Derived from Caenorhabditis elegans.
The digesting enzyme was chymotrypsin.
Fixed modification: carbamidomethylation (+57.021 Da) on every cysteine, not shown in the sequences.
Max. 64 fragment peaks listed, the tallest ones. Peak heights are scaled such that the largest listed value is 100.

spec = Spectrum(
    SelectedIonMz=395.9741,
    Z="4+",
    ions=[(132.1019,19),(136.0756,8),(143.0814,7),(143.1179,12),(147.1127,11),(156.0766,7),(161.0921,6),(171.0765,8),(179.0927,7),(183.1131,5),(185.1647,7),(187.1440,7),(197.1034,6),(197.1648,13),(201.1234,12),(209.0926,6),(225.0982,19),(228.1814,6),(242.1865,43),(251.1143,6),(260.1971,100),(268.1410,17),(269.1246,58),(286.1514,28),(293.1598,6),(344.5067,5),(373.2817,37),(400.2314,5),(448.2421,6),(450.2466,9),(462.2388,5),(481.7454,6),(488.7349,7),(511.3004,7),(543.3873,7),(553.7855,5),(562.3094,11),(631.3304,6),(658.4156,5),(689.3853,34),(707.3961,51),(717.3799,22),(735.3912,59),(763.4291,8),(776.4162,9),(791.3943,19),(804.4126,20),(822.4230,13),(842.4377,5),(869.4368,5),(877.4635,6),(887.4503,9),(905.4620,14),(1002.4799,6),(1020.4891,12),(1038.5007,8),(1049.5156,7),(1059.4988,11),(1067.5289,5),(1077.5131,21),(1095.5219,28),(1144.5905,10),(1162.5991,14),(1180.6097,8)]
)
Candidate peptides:
1. ERPKSHSTDGLIKL (confidence 99%)
Calculated monoisotopic mass: 1579.8682 Da
Error: -0.6 ppm
From protein: Probable citrate synthase, mitochondrial (cts-1, P34575)
Protein's organism: Caenorhabditis elegans
Neutral mass: 1579.867 Da
Assigned peaks: y(2) at 260.1971, b(6) at 735.3912, b(2)-NH3 at 269.1246, a(6) at 707.3961, y(2)-H2O at 242.1865, y(3) at 373.2817, b(2) at 286.1514, b(10) at 1095.5219, b(6)-H2O at 717.3799, b(10)-H2O at 1077.5131, b(7)-H2O at 804.4126, int SH at 225.0982, y(1) at 132.1019, b(2)-H2O at 268.1410, b(8)-H2O at 905.4620, b(7) at 822.4230, b(9)-H2O at 1020.4891, int PKSH at 450.2466, b(9) at 1038.5007, b(4) at 511.3004, y(5) at 543.3873, y(3)^2+ at 187.1440, int SH-CO at 197.1034, y(11)^3+ at 400.2314, y(6) at 658.4156, a(10) at 1067.5289, b(8)^2+ at 462.2388